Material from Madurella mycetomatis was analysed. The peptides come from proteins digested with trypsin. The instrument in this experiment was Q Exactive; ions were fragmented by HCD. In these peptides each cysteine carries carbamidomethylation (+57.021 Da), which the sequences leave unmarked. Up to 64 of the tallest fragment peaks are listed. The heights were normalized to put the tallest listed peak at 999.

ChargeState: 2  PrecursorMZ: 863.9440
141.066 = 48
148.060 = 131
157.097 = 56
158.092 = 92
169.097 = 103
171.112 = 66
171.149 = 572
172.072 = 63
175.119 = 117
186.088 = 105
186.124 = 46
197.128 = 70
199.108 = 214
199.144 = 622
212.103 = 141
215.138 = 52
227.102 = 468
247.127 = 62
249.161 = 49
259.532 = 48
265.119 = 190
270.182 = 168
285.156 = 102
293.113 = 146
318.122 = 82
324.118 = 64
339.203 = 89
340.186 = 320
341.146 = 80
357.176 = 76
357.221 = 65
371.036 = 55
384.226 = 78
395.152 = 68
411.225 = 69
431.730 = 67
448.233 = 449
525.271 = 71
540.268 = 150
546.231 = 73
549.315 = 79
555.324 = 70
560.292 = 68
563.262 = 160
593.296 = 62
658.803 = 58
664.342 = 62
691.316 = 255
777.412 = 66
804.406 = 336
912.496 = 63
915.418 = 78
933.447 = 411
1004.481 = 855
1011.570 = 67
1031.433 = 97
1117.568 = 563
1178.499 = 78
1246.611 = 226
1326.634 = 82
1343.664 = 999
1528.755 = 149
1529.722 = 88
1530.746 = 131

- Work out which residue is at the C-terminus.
  It is arginine (R).

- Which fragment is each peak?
  y1 (175.119) | y3 (448.233) | y4 (563.262) | y5 (691.316) | y6 (804.406) | y7 (933.447) | y8 (1004.481) | y9 (1117.568) | y10 (1246.611) | y11 (1343.664) | y13 (1528.755) | b2 (199.144) | b3 (270.182) | b4 (384.226) | y1-NH3 (158.092) | y2-NH3 (318.122) | y4-NH3 (546.231) | y11-NH3 (1326.634) | b6-NH3 (593.296) | b8-NH3 (777.412) | a2 (171.149) | int(VA) (171.112) | int(AN) (186.088) | int(PE-CO) (199.108) | int(NP) (212.103) | int(PE) (227.102) | int(VAN) (285.156) | int(PEL) (340.186) | int(NPE) (341.146) | int(IQD) (357.176) | int(PELA) (411.225) | int(PELAE) (540.268)

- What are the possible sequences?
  {"VVANPELAEIQDLCR": "99%"}

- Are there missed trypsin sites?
  There are none.

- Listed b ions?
  b2, b3 and b4.

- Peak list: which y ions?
  y1, y3, y4, y5, y6, y7, y8, y9, y10, y11 and y13.

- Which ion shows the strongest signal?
  m/z 1343.664 corresponds to y11, i.e. the last 11 residues (PELAEIQDLCR), charge 1+.